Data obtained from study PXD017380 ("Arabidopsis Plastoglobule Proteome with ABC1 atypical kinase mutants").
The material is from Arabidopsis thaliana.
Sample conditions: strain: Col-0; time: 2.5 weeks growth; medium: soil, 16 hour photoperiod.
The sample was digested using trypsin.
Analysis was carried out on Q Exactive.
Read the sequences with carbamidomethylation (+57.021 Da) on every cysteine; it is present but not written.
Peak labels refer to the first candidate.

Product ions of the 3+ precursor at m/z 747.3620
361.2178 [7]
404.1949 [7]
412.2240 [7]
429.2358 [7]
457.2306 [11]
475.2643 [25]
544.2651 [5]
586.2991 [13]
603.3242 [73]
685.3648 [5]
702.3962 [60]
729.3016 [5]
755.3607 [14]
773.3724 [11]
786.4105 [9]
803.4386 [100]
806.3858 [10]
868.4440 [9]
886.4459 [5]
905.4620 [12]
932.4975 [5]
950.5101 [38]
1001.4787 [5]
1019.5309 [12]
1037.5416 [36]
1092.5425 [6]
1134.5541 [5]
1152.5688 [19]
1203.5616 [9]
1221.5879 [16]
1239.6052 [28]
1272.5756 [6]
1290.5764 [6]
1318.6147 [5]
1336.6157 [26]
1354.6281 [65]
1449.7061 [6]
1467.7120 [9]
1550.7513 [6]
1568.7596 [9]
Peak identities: 803.4386 is y7, 603.3242 is y5, 1354.6281 is y12, 702.3962 is y6, 950.5101 is y8, 1037.5416 is y9, 1239.6052 is y11, 1336.6157 is y12-H2O, 475.2643 is y4, 1152.5688 is y10, 1221.5879 is y11-H2O, 755.3607 is b7-H2O, 586.2991 is y5-NH3, 1019.5309 is y9-H2O, 773.3724 is b7, 457.2306 is b4, 1467.7120 is y13, 1568.7596 is y14, 786.4105 is y7-NH3, 868.4440 is b8-H2O, 361.2178 is y3, 429.2358 is a4, 1272.5756 is b12-H2O, 1550.7513 is y14-H2O, 1290.5764 is b12, 1449.7061 is y13-H2O, 544.2651 is b5, 932.4975 is y8-H2O, 1001.4787 is b9, 1134.5541 is y10-H2O, 685.3648 is y6-NH3
Possible peptides:
#1 VDEISQTIDSDSFTVQNSVR | 0.99
Elemental formula: C93H150N26O38 | Precursor error: +1.7 ppm | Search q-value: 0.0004 | Precursor neutral mass: 2239.064 Da